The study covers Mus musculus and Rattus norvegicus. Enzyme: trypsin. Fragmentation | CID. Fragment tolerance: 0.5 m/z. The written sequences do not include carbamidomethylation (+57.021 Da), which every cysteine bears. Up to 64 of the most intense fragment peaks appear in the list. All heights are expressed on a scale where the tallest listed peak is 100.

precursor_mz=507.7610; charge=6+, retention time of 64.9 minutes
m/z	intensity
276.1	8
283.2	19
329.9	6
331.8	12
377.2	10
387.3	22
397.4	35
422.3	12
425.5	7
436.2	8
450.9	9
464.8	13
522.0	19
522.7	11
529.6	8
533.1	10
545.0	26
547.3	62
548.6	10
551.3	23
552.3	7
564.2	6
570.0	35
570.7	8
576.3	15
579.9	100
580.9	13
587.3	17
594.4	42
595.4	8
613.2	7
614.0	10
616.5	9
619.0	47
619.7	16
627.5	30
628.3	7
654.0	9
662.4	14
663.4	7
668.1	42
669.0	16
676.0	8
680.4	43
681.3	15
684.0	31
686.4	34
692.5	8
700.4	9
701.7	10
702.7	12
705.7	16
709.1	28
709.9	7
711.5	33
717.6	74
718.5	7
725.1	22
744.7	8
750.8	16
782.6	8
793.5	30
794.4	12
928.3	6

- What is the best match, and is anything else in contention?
  #1 FYNRPLHCVFNDTRLDTVLEEFKK, 99%

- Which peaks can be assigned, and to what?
  422.3 (y3), 551.3 (y4), 680.4 (y5), 793.5 (y6), 570.0 (y14+++), 619.0 (y15+++), 705.7 (y17+++), 464.8 (b7++), 545.0 (b8++), 594.4 (b9++), 668.1 (b10++), 725.1 (b11++), 782.6 (b12++), 684.0 (b16+++), 717.6 (b17+++), 662.4 (y5-H2O), 283.2 (a2), 397.4 (y6++ or a3), 552.3 (y4 isotope), 681.3 (y5 isotope), 794.4 (y6 isotope)

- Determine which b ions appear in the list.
  b7, b8, b9, b10, b11, b12, b16 and b17.

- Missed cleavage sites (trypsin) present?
  2 missed, following R14 and K23.